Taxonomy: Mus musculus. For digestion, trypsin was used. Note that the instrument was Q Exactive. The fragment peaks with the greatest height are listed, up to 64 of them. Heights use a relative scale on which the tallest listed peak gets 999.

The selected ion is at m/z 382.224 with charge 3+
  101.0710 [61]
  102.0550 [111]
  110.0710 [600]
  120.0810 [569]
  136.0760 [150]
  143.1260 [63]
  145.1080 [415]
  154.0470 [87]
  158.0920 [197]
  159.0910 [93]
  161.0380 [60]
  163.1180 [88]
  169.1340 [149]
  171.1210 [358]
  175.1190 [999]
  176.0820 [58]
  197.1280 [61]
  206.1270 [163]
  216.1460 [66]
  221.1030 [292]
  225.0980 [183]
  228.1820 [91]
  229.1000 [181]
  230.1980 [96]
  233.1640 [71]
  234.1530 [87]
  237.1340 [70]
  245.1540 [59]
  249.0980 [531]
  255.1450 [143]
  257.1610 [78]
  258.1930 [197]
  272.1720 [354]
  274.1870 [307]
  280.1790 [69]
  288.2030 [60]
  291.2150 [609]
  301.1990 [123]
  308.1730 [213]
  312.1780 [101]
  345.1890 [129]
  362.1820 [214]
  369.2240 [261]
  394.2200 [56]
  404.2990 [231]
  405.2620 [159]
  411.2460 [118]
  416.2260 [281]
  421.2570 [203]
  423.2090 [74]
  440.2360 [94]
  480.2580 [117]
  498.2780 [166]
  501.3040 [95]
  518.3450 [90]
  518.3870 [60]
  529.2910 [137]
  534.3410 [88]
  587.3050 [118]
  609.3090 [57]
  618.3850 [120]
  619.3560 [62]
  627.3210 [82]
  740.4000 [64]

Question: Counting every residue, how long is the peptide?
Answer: The peptide is 8 residues long.

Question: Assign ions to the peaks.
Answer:
ion	m/z
imm E	102.0550
imm H	110.0710
imm F	120.0810
whole tag	145.1080
y1-NH3	158.0920
y1	175.1190
y3^2	206.1270
a1	230.1980
y2-NH3	257.1610
b1	258.1930
y2	274.1870
y3-NH3	394.2200
b2	405.2620
y3	411.2460
y4	498.2780
b3	518.3450
y5-H2O	609.3090
y5	627.3210
y6	740.4000

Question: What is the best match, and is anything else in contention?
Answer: {"[+144.1021]-IFLESHVR": 0.99}

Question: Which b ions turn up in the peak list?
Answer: b1, b2 and b3.

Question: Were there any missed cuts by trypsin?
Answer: No missed sites.